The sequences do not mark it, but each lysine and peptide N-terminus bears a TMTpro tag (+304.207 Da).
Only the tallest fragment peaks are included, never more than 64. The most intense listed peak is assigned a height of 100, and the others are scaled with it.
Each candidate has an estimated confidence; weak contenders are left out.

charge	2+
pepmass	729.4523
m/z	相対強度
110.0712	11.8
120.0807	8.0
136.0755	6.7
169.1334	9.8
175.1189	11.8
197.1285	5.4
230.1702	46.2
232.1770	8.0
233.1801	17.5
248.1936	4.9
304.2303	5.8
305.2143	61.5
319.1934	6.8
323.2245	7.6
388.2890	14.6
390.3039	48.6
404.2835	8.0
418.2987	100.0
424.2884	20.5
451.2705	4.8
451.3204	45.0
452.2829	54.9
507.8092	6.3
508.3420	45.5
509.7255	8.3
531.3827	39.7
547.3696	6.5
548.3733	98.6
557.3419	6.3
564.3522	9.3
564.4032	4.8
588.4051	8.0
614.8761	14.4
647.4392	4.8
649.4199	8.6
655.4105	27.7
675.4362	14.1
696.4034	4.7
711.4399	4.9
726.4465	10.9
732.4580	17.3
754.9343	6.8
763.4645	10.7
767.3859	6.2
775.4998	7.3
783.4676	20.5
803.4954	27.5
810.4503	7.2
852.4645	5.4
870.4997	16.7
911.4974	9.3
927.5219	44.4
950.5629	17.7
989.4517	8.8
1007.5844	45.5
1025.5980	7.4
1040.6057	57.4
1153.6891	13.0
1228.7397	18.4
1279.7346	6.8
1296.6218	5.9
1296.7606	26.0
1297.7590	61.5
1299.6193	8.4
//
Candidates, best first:
#1 ILGSGAFGK [99%]
Modified residues: only the fixed ones
Formula: C55[13C]14H114N12[15N]4O17
Calculated monoisotopic mass: 1456.8899 Da
Share of listed intensity explained: 52%
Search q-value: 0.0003
Source protein: Platelet-derived growth factor receptor alpha (Pdgfra, P26618)
Location: 598-606
Measured neutral mass: 1456.890 Da
Matched peaks: F immonium (120.08); tag ion (305.21); a1 (390.30); b1 (418.30); y1 (451.32); y2 (508.34); b2 (531.38); b3 (588.41); a4 (647.44); y3 (655.41); b4 (675.44); y4 (726.45); b5 (732.46); a6 (775.50); y5 (783.47); b6 (803.50); y6 (870.50); y7 (927.52); b7 (950.56); b8 (1007.58); y8 (1040.61)

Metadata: Organism(s): Mus musculus. Recorded for this sample: strain: C57BL/6J; genotype: wild type; mixed in run: ages 6, 15, 24 and 30 months. Proteins were subjected to digestion with trypsin. Instrument used: Orbitrap Fusion Lumos.